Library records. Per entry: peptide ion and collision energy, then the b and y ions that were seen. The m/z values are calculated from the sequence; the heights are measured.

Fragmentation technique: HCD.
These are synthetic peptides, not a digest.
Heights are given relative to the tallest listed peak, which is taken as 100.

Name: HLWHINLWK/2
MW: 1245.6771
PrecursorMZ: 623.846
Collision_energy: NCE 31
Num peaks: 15
147.113 47 y1
251.150 100 b2
333.192 31 y2
401.211 60 b6 2+
437.230 24 b3
457.753 27 b7 2+
560.319 11 y4
574.288 8 b4
673.403 9 y5
801.415 8 b6
810.462 24 y6
914.500 21 b7
996.541 87 y7
1100.579 8 b8
1109.625 27 y8

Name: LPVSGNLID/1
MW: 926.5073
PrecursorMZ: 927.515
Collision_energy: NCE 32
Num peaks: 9
211.144 35 b2
247.129 6 y2
310.213 18 b3
397.245 18 b4
454.266 9 b5
568.309 100 b6
681.393 91 b7
794.477 20 b8
814.430 15 y8

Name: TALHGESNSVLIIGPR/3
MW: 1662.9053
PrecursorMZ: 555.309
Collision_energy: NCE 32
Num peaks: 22
173.092 3 b2
175.119 9 y1
272.172 6 y2
278.184 1 y5 2+
329.193 48 y3
405.691 3 b8 2+
423.235 7 b4
442.277 70 y4
449.207 11 b9 2+
480.257 2 b5
498.741 4 b10 2+
555.361 100 y5
609.299 7 b6
668.445 80 y6
696.331 5 b7
767.514 5 y7
810.374 9 b8
854.546 2 y8
897.406 30 b9
996.474 19 b10
1109.559 15 b11
1222.643 2 b12

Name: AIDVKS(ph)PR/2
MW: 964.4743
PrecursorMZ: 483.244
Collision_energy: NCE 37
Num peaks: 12
175.119 34 y1
185.128 20 b2
272.172 100 y2
284.136 3 y4 2+
300.155 31 b3
333.670 6 y5 2+
391.184 5 y6 2+
399.224 3 b4
439.170 6 y3
447.726 2 y7 2+
567.265 4 y4
781.360 8 y6

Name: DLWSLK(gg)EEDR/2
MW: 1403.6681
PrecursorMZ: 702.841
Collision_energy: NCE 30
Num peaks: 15
175.119 10 y1
229.118 14 b2
290.146 9 y2
415.198 15 b3
419.188 5 y3
452.230 2 y6 2+
495.746 4 y7 2+
502.230 8 b4
548.231 20 y4
588.786 38 y8 2+
790.369 46 y5
857.452 3 b6
903.453 33 y6
990.485 100 y7
1176.564 24 y8

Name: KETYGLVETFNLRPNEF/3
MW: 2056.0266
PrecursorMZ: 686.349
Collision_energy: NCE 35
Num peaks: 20
166.086 100 y1
258.145 19 b2
359.193 7 b3
396.219 4 b7 2+
506.225 38 y4
511.264 6 b9 2+
522.256 10 b4
579.277 26 b5
662.326 59 y5
692.361 97 b6
775.410 47 y6
776.412 29 b13 2+
791.430 44 b7
889.453 98 y7
920.472 28 b8
946.481 7 b16 2+
1021.520 10 b9
1036.521 40 y8
1137.569 21 y9
1266.611 10 y10

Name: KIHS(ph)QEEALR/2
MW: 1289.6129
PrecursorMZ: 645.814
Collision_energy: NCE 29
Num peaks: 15
175.119 15 y1
242.186 6 b2
288.203 4 y2
359.240 10 y3
379.245 23 b3
488.283 11 y4
525.224 100 y8 2+
581.766 22 y9 2+
617.325 10 y5
745.384 15 y6
912.382 21 y7
932.387 6 b7
1003.424 3 b8
1049.441 5 y8
1116.509 4 b9

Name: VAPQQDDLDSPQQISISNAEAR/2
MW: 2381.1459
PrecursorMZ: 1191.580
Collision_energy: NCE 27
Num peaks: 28
175.119 3 y1
246.156 4 y2
375.199 3 y3
446.236 3 y4
524.283 1 b5
560.279 4 y5
639.310 1 b6
647.311 19 y6
760.395 5 y7
847.427 30 y8
867.421 3 b8
960.511 8 y9
982.448 4 b9
1069.480 5 b10
1088.569 5 y10
1106.527 100 y20 2+
1142.046 5 y21 2+
1216.628 1 y11
1313.681 19 y12
1400.713 16 y13
1422.650 2 b13
1515.740 8 y14
1535.734 4 b14
1628.824 4 y15
1735.850 1 b16
1743.851 3 y16
1858.878 3 y17
1986.936 2 y18

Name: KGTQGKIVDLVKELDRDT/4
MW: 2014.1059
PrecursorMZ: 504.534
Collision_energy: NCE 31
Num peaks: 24
120.066 30 y1
186.124 20 b2
357.219 11 b7 2+
391.194 20 y3
406.753 14 b8 2+
438.725 61 y7 2+
464.267 25 b9 2+
466.277 11 b13 3+
472.251 11 b5
506.221 36 y4
515.294 7 y13 3+
520.809 32 b10 2+
544.801 32 y9 2+
570.343 14 b11 2+
600.346 32 b6
602.314 52 y10 2+
610.670 9 y16 3+
619.305 66 y5
629.678 91 y17 3+
651.849 82 y11 2+
708.391 36 y12 2+
748.347 100 y6
876.442 55 y7
975.511 7 y8

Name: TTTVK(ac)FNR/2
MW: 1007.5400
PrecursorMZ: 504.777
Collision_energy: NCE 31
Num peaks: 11
203.103 26 b2
289.162 8 y2
303.672 6 y4 2+
304.150 2 b3
353.206 9 y5 2+
403.730 5 y6 2+
436.230 53 y3
606.336 87 y4
705.404 49 y5
806.452 100 y6
907.500 5 y7